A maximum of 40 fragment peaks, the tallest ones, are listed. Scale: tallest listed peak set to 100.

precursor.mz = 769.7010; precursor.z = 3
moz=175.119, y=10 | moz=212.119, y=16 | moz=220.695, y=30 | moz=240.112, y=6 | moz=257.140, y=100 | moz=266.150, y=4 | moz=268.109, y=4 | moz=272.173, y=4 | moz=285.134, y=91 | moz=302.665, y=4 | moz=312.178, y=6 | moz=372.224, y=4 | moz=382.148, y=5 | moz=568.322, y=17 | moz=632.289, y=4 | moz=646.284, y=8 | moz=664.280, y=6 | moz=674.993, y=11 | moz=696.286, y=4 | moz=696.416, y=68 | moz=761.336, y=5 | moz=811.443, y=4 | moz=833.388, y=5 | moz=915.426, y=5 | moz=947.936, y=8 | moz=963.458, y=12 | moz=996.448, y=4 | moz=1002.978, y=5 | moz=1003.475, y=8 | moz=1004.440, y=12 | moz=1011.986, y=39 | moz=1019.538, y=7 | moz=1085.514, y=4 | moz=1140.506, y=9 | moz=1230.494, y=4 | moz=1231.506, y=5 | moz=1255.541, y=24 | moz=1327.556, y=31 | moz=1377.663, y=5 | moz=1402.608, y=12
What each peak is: 372.224 (y4); 696.416 (y7 +PAR); 811.443 (y8 +D); 1019.538 (y10 +AH); 963.458 (y20++); 1011.986 (y21++ +P); 674.993 (y21+++); 1085.514 (y22++ +F); 285.134 (b2 +HF); 1002.978 (y21-H2O++); 1003.475 (y21-NH3++); 257.140 (a2); 266.150 (PPA internal)
What it could be:
1. HFPPAAATDTAADAHDPARPGAK plus a sodium ion in place of a proton (+21.982 Da), site not determined | 40%

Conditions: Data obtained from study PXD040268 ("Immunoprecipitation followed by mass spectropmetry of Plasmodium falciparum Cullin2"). Organism: Plasmodium falciparum 3D7. Digestion protease: trypsin. Mass spectrometer Q Exactive HF, fragmentation HCD.